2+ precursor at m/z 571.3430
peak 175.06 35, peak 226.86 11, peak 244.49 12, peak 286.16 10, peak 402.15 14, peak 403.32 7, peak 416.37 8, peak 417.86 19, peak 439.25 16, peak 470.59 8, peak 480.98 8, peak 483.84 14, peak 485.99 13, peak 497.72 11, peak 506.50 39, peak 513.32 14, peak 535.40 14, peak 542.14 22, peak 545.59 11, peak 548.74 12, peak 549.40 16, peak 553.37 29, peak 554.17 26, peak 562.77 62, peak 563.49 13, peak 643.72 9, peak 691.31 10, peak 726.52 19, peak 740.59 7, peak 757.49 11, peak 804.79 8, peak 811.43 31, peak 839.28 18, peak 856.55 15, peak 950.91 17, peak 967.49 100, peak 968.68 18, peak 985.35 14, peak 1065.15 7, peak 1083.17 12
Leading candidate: REVNLNIKR, probability 0.99
Chemical formula: C48H88N18O14; Precursor mass error: -1.1 ppm; Matched intensity: 49%; Bonds covered: 6 of 8; Source protein: Small ribosomal subunit protein uS13 (rpsM, A0A2T5IP93); Residues: 71-79; Observed mass: 1140.671 Da; Residues whose order the peaks leave open: N4-N6
What each peak is: b8 967.49, p-H2O^2+ 562.77, y1 175.06, a7 811.43, b6 726.52, b8 iso1 968.68, b7 839.28, y7 856.55, y8 985.35, y4-NH3 513.32, y6 757.49, b2 286.16, y3 416.37, y6-NH3 740.59

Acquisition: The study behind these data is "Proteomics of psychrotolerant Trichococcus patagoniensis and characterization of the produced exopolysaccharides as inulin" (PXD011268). In terms of species, the sample is from Trichococcus patagoniensis. Sample conditions: strain: DSM 18806T; material: cells; treatment: growth at 30 °C; extract: French press lysate, in-gel tryptic digest; fraction: gel slice d. Protease: trypsin. Instrument: LTQ Orbitrap, CID. Fragments were measured at unit resolution, so match them within 0.5 m/z.